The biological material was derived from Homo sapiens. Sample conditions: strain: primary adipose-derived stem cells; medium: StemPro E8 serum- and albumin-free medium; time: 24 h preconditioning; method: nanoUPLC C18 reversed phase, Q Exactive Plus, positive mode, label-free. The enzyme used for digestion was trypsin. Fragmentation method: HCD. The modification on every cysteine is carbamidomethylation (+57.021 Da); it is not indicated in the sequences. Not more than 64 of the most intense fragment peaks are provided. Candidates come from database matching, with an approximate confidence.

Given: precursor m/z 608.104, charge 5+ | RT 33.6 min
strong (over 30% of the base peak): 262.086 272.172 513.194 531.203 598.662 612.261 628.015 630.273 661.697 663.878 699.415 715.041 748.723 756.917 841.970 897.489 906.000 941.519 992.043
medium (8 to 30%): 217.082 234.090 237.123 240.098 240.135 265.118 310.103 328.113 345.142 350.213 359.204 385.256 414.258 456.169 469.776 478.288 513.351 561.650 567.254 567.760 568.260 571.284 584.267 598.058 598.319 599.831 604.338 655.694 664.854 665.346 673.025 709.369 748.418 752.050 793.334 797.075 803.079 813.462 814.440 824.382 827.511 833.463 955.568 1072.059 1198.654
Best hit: ESEQGVYTCTAQGIWKNEQKGEKIPR, high
Elemental formula: C130H206N38O44S | Calculated monoisotopic mass: 3035.4771 Da | Share of listed intensity explained: 78% | Organism: Homo sapiens | Residues the ladder does not order: E1-S2, E3-G5, N17-E18, G21-E22, P25-R26
Peak labels:
217.08: b2
234.09: int TC-CO
237.12: int YT-CO
262.09: int TC
265.12: int YT
272.17: y2
328.11: b3-H2O
345.14: int SEQ
350.21: y6^2+
385.26: y3
414.26: y7^2+
456.17: b4-H2O
469.78: y8-NH3^2+
478.29: y8^2+
513.19: b5-H2O
513.35: y4
531.20: b5
561.65: y14^3+
599.83: y10^2+
604.34: y15^3+
612.26: b6-H2O
628.02: y16^3+
630.27: b6
661.70: y17^3+
663.88: y11^2+
699.42: y6
715.04: y18^3+
748.72: y19^3+
756.92: y12^2+
793.33: b7
803.08: y20^3+
813.46: y13^2+
827.51: y7
833.46: y14-NH3^2+
841.97: y14^2+
897.49: y15-NH3^2+
906.00: y15^2+
941.52: y16^2+
955.57: y8
992.04: y17^2+
1072.06: y18^2+
1198.65: y10